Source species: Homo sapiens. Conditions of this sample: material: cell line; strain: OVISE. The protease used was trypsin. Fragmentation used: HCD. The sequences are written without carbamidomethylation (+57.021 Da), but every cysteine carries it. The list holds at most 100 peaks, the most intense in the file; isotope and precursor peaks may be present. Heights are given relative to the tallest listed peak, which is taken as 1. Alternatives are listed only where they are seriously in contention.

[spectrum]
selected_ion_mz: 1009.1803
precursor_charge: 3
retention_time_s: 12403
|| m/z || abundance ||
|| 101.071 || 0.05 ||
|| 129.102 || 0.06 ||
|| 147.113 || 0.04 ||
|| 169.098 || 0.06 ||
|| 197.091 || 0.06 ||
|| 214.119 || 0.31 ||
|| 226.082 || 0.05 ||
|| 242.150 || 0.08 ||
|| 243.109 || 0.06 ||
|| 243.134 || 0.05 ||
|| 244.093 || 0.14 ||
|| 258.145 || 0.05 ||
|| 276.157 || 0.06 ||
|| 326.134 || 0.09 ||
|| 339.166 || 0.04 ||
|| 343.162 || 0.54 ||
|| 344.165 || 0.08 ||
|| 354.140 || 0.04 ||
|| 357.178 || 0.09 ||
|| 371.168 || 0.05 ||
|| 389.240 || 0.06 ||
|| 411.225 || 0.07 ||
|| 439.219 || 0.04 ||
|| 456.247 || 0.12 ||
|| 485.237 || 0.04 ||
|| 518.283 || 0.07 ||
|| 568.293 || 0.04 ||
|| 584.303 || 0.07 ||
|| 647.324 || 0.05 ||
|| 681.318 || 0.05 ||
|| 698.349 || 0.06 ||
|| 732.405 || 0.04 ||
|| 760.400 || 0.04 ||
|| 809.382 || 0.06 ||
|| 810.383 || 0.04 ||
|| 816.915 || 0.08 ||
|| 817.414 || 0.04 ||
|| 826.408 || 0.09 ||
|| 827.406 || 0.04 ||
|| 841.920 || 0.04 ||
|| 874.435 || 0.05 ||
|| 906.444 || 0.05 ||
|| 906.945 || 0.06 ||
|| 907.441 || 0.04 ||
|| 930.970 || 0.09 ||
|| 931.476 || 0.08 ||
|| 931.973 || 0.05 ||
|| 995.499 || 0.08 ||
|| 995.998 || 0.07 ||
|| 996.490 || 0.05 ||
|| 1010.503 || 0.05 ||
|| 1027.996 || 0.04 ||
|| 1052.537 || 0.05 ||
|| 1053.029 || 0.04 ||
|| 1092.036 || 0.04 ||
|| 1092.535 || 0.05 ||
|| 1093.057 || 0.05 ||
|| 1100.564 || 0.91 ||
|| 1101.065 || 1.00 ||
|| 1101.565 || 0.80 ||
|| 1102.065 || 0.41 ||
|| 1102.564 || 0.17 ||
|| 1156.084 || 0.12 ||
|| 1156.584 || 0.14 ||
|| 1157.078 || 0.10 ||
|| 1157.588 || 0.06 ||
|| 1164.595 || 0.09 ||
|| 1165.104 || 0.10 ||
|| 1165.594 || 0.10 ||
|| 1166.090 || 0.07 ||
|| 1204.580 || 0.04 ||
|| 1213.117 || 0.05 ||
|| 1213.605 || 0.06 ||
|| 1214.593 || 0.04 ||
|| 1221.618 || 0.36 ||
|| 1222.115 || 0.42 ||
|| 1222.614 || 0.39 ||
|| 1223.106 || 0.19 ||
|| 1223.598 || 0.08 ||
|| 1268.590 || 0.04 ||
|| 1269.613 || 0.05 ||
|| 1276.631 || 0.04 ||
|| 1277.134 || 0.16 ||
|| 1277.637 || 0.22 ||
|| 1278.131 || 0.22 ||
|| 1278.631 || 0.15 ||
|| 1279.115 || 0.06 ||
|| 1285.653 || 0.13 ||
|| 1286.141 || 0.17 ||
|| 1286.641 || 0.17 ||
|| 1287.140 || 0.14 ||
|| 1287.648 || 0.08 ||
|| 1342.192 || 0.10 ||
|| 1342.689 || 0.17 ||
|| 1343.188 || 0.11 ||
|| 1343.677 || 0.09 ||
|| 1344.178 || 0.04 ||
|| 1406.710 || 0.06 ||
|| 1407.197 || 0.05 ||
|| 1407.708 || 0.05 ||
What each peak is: 101.071 immonium Q, 129.102 y1-18, 147.113 y1, 197.091 b2-17, 214.119 b2, 226.082 NE-18 internal, 242.150 LQ internal, 243.109 QN internal, 243.134 EL internal, 244.093 NE internal, 258.145 y2-18, 276.157 y2, 326.134 b3-17, 339.166 NEL-18 internal, 343.162 b3, 344.165 b3+i, 357.178 NEL internal, 371.168 QNQ internal, 389.240 y3, 439.219 b4-17, 456.247 b4, 485.237 NELQ internal, 518.283 y4, 584.303 b5, 647.324 y5, 681.318 b6-17, 698.349 b6, 760.400 y6, 809.382 b7-17, 810.383 b7-17+i, 816.915 y13(2+), 817.414 y13(2+)+i, 826.408 b7, 827.406 b7+i, 874.435 y14(2+), 906.444 b8-17, 907.441 b8-17+i, 930.970 y15(2+), 931.476 y15(2+)+i, 931.973 y15(2+)+2i, 995.499 y16(2+), 995.998 y16(2+)+i, 1092.036 y18-17(2+), 1092.535 y18-17(2+)+i, 1100.564 y18(2+), 1101.065 y18(2+)+i, 1101.565 y18(2+)+2i, 1102.065 y18(2+)+3i, 1156.084 y19-17(2+), 1156.584 y19-17(2+)+i, 1157.078 y19-17(2+)+2i, 1157.588 y19-17(2+)+3i, 1164.595 y19(2+), 1165.104 y19(2+)+i, 1213.117 y20-17(2+), 1221.618 y20(2+), 1222.115 y20(2+)+i, 1222.614 y20(2+)+2i, 1223.106 y20(2+)+3i, 1276.631 y21-18(2+), 1277.134 y21-17(2+), 1277.637 y21-17(2+)+i, 1278.131 y21-17(2+)+2i, 1278.631 y21-17(2+)+3i, 1285.653 y21(2+), 1342.192 y22(2+), 1342.689 y22(2+)+i, 1343.188 y22(2+)+2i, 1406.710 y23(2+)
Best hit: VNELQNQPLELDTMLRNEQLEEIEK - 99%
Formula: C128H213N35O47S; Error: +3.9 ppm; Taxon: Homo sapiens